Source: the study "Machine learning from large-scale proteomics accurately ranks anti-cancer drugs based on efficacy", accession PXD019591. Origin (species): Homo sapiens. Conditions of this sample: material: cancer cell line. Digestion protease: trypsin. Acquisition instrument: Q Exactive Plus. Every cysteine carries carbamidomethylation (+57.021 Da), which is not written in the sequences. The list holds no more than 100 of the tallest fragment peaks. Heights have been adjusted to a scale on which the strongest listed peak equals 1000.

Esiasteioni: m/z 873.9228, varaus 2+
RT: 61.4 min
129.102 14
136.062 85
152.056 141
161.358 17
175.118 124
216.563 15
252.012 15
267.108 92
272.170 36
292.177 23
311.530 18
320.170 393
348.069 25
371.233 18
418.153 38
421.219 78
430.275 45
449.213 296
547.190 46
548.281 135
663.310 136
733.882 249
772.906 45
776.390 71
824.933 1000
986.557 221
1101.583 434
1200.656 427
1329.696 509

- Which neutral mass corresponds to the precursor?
  With 1.00728 as the proton mass, (m/z − 1.00728) × 2 = 1745.831 Da.

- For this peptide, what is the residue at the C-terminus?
  R = arginine.

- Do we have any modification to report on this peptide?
  Yes, the peptide has phosphorylation on S1.

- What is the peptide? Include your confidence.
  S(+79.97)IHEVDISNLEAALR - very high

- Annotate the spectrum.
  175.12 is y1 | 430.28 is y4 | 986.56 is y9 | 1101.58 is y10 | 1200.66 is y11 | 1329.70 is y12 | 733.88 is y13^2 | 418.15 is b3 | 547.19 is b4 | 320.17 is b3-98 | 449.21 is b4-98 | 548.28 is b5-98 | 663.31 is b6-98 | 776.39 is b7-98 | 824.93 is p-98^2 | 267.11 is internal HE